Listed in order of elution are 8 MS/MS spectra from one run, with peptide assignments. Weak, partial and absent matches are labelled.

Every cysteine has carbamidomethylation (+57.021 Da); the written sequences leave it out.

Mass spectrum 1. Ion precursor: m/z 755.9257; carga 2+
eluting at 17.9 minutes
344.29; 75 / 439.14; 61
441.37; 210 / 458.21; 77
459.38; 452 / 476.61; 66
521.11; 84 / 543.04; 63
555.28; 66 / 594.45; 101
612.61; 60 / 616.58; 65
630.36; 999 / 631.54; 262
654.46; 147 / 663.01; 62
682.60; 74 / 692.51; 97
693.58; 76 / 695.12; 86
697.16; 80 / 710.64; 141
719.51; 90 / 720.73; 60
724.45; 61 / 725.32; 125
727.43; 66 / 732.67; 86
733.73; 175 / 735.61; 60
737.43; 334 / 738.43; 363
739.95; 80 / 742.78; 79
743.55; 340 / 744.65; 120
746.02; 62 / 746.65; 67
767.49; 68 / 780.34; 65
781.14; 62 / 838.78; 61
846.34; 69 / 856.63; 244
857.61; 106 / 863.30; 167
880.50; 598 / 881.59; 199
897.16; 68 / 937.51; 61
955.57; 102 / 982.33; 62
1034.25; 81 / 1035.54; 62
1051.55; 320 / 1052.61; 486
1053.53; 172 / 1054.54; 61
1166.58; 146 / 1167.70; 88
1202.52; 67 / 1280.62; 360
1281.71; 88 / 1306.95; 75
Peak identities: 459.38 = y5 | 630.36 = y7 +GN | 743.55 = y8 +I | 856.63 = y9 +L | 955.57 = y10 +V | 1052.61 = y11 +P | 1166.58 = y12 +N | 1280.62 = y13 +N | 458.21 = b4 | 654.46 = b6 +PV | 767.49 = b7 +L | 880.50 = b8 +I | 1051.55 = b10 +GN | 725.32 = y8-H2O | 1035.54 = y11-NH3 | 441.37 = b4-NH3 or y5-H2O | 746.65 = prec-H2O++ | 631.54 = y7 iso1 | 744.65 = y8 iso1 | 857.61 = y9 iso1 | 881.59 = b8 iso1 | 1053.53 = y11 iso1 | 1167.70 = y12 iso1 | 1281.71 = y13 iso1
Possible identities:
  TKNNPVLIGNPGTGK via the M+1 peak	firm
Matched intensity: 61%
Order not fixed by the main ion series: T1-K2, G9-N10, P11-K15

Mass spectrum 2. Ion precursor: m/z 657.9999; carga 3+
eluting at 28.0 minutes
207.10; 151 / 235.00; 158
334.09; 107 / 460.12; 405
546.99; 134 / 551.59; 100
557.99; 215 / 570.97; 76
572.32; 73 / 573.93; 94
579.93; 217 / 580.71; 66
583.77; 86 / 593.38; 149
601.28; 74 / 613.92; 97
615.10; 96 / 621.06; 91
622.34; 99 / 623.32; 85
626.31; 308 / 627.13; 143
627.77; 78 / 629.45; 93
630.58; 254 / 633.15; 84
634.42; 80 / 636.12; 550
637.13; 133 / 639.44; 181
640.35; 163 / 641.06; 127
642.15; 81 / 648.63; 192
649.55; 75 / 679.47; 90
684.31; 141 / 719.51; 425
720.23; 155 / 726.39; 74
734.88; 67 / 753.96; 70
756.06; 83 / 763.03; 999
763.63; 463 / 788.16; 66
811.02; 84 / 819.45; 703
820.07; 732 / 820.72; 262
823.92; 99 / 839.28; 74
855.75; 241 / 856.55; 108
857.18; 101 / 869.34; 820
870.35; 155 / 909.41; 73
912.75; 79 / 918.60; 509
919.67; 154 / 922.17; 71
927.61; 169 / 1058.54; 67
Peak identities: 679.47 = y6 | 626.31 = y12++ | 684.31 = y13++ +D | 719.51 = y14++ +A | 763.03 = y15++ +S | 819.45 = y16++ +I | 334.09 = b3 +SFV | 720.23 = b7 | 753.96 = y15-H2O++ | 207.10 = a2 | 579.93 = y17+++ or b17+++ | 869.34 = b17++ or y17++
Possible identities:
  SFVISADGAHAVHPNYASK via the M+1 peak	firm
Matched intensity: 34%
Order not fixed by the main ion series: S1-V3, G8-H13, P14-K19

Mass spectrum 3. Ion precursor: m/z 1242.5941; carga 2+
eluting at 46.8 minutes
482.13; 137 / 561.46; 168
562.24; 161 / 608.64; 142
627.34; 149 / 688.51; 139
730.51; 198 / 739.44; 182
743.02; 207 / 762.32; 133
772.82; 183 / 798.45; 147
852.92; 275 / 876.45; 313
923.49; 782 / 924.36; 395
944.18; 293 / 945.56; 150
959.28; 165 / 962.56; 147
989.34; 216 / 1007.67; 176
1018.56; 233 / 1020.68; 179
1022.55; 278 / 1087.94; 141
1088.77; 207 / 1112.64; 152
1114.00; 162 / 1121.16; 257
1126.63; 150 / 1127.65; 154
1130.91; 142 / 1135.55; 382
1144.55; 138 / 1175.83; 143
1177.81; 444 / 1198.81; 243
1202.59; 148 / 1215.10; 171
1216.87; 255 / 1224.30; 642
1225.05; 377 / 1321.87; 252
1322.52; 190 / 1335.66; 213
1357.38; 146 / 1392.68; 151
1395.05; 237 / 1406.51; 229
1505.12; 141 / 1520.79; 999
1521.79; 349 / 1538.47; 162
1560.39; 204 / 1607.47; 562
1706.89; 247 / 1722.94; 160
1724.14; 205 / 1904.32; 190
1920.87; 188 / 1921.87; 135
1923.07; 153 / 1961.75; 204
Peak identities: 923.49 = y8 | 1022.55 = y9 +V | 1135.55 = y10 +I | 1321.87 = y12 +SV | 1392.68 = y13 +A | 1520.79 = y15 +GA | 1722.94 = y17 +SD | 1920.87 = y19 +PT | 1121.16 = y21++ +CC | 962.56 = b8 | 1961.75 = b19 | 944.18 = b8-H2O | 1144.55 = b11-NH3 | 924.36 = y8 iso1 | 1521.79 = y15 iso1 | 1724.14 = y17 iso1 | 1921.87 = y19 iso1
Possible identities:
  LQCCPTSDGAASVIVASEDFVKK via the M+2 peak	fair
  LQ[+0.9840]CCPTSDGAASVIVASEDFVKK via the M+1 peak	speculative
A deamidated peptide is hard to tell from a heavier isotope of the unmodified one.

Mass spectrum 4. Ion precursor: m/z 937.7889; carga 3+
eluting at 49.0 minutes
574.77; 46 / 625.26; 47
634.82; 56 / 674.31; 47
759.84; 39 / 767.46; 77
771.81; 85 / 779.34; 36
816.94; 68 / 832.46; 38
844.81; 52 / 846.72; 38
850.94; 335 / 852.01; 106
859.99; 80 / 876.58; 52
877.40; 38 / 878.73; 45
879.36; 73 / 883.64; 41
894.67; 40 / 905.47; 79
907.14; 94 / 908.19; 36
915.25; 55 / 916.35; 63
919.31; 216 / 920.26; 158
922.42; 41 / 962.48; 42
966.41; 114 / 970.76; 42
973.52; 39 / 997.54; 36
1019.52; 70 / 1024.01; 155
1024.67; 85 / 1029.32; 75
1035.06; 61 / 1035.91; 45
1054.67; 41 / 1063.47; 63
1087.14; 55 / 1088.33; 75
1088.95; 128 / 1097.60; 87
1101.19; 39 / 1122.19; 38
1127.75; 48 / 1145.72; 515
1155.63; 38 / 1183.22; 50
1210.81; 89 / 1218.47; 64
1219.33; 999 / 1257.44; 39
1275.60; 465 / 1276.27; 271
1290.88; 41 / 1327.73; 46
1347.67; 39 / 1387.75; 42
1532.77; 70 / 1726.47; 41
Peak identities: 1347.67 = y11 | 767.46 = y13++ +AD | 816.94 = y14++ +V | 966.41 = y17++ +GEI | 1024.01 = y18++ +D | 1145.72 = y20++ +NE | 1219.33 = y21++ +F | 1275.60 = y22++ +I | 850.94 = y22+++ | 879.36 = b7 | 919.31 = b8-NH3 | 1088.95 = y19++ or b19-H2O++ | 920.26 = b8-NH3 iso1
Possible identities:
  FIIFNEDGEIVADAQHEHEQIMPK via the M+1 peak	firm
Matched intensity: 53%
Order not fixed by the main ion series: F1-I2, N5-E6, G8-I10, A12-D13, A14-K24

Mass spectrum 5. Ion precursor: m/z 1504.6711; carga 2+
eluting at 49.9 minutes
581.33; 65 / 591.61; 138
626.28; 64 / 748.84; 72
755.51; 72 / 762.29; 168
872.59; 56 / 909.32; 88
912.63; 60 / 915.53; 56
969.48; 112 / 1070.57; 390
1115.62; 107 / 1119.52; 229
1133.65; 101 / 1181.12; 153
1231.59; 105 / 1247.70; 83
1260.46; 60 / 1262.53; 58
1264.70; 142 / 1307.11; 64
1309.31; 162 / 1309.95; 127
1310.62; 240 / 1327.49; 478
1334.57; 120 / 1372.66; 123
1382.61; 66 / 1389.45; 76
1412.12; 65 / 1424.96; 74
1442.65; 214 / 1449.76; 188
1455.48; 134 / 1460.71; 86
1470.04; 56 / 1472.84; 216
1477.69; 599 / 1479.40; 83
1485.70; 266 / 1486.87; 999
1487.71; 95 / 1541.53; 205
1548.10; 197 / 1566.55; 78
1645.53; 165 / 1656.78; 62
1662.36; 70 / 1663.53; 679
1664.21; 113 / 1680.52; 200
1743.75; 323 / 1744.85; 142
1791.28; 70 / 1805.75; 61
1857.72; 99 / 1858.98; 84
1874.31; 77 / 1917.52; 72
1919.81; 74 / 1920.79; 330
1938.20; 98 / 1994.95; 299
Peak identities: 912.63 = y7 | 969.48 = y8 +G | 1070.57 = y9 +T | 1327.49 = y11 +QE | 1442.65 = y12 +D | 1541.53 = y13 +V | 1656.78 = y14 +D | 1743.75 = y15 +S | 872.59 = y15++ | 1857.72 = y16 +N | 1994.95 = y17 +H | 1264.70 = b10 | 1310.62 = y11-NH3 | 909.32 = b7-NH3 | 1133.65 = b9-NH3 | 1247.70 = b10-NH3 | 1334.57 = b11-NH3 | 1449.76 = b12-NH3 | 1919.81 = b16-H2O | 1920.79 = b16-NH3 | 762.29 = b6-NH3 or y13-H2O++ | 1744.85 = y15 iso1
Possible identities:
  QYIFNLFSHNSDVDQETGYNEEETK via the M+1 peak	good
Matched intensity: 38%
Order not fixed by the main ion series: Q1-S8, Q15-E16, Y19-K25

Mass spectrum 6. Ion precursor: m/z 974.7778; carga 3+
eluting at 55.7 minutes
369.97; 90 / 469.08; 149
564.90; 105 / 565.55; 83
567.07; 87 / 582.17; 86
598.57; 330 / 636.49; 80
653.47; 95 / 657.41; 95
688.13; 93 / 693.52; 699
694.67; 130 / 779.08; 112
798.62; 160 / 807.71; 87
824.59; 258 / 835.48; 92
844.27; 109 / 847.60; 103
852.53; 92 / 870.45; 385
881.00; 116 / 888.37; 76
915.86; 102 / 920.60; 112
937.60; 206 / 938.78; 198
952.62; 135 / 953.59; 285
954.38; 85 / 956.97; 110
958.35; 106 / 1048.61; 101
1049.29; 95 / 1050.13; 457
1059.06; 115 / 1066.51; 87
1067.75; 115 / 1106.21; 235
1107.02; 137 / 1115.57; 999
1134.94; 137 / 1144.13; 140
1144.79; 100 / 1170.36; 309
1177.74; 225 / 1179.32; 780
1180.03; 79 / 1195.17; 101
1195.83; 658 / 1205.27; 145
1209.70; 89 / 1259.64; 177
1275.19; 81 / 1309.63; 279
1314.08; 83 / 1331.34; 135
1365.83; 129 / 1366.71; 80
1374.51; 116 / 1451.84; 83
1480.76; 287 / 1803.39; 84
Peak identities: 565.55 = y4 | 636.49 = y5 +A | 693.52 = y6 +G | 824.59 = y7 +M | 1066.51 = y9 +EI | 1309.63 = y11 +DK | 844.27 = y14++ +DVY | 807.71 = b14++ | 1050.13 = b18++ | 1115.57 = b19++ +M | 1144.13 = b20++ +G | 1179.32 = b21++ +A | 1048.61 = y9-H2O | 1177.74 = y10-NH3 | 798.62 = b14-H2O++ | 1365.83 = b24-H2O++ | 852.53 = a8 | 937.60 = y8 or b9 | 1259.64 = b22++ or y21-H2O++ | 694.67 = y6 iso1
Possible identities:
  AIDSIQHDGLWDVYDKEIMGACTER	good
Matched intensity: 45%
Order not fixed by the main ion series: A1-W11, D12-Y14, D15-K16, E17-I18, C22-R25

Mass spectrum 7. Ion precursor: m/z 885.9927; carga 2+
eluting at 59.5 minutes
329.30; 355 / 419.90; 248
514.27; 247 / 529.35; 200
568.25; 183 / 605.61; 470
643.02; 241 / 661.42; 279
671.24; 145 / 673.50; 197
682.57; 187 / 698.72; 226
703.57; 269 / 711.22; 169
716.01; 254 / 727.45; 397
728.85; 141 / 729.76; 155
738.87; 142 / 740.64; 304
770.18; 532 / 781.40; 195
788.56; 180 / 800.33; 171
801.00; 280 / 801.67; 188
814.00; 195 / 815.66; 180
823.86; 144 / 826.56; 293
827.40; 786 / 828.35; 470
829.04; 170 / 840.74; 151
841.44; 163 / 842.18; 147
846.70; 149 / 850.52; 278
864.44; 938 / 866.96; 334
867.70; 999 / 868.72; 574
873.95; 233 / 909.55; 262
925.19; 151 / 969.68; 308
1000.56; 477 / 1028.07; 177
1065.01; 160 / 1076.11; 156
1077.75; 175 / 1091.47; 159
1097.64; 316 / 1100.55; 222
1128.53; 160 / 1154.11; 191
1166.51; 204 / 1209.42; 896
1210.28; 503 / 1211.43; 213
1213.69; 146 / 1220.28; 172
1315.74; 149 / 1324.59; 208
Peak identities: 673.50 = y6 | 1000.56 = y9 +QAQ | 1315.74 = y12 +SEV | 671.24 = b6 | 770.18 = b7 +V | 1097.64 = b10 +QAQ | 1324.59 = b12 +LN | 514.27 = a5
Possible identities:
  VEILSEVQAQLNVEAK via the M+1 peak	tentative

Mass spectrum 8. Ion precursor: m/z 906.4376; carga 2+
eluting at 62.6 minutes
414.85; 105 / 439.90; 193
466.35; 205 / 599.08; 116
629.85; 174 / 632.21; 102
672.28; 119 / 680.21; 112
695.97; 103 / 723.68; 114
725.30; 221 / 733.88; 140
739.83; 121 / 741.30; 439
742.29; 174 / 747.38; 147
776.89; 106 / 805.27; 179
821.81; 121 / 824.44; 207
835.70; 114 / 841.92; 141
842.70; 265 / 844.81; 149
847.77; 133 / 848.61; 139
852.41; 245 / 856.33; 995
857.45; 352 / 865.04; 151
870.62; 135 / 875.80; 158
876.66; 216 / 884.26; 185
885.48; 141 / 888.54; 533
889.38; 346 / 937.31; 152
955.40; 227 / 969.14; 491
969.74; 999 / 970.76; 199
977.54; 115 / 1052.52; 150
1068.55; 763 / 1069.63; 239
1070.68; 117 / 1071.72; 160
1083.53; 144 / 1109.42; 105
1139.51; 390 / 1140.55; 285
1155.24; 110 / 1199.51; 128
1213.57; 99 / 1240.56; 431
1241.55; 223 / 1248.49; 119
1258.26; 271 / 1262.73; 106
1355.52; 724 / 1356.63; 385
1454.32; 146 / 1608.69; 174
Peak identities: 466.35 = y4 | 741.30 = y6 +FQ | 856.33 = y7 +D | 969.74 = y8 +L | 1068.55 = y9 +V | 1139.51 = y10 +A | 1240.56 = y11 +T | 1355.52 = y12 +D | 672.28 = b7 | 955.40 = b10 +AVL | 1608.69 = y15-H2O | 725.30 = b8-H2O | 824.44 = b9-H2O | 937.31 = b10-H2O | 1052.52 = b11-H2O | 1199.51 = b12-H2O | 742.29 = y6 iso1 | 857.45 = y7 iso1 | 970.76 = y8 iso1 | 1069.63 = y9 iso1 | 1140.55 = y10 iso1 | 1241.55 = y11 iso1 | 1356.63 = y12 iso1
Possible identities:
  LAGDVDTAVLDFQDFGK via the M+1 peak	good
Matched intensity: 54%
Order not fixed by the main ion series: L1-V5, F12-Q13, D14-K17

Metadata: Experimental condition: organism: Thraustochytrium sp; strain: ATCC 26185; material: cells; treatment: NaCl 0 g/L. The digesting enzyme was trypsin. Ions fragmented via CID. Fragment m/z values are accurate only to about 0.5.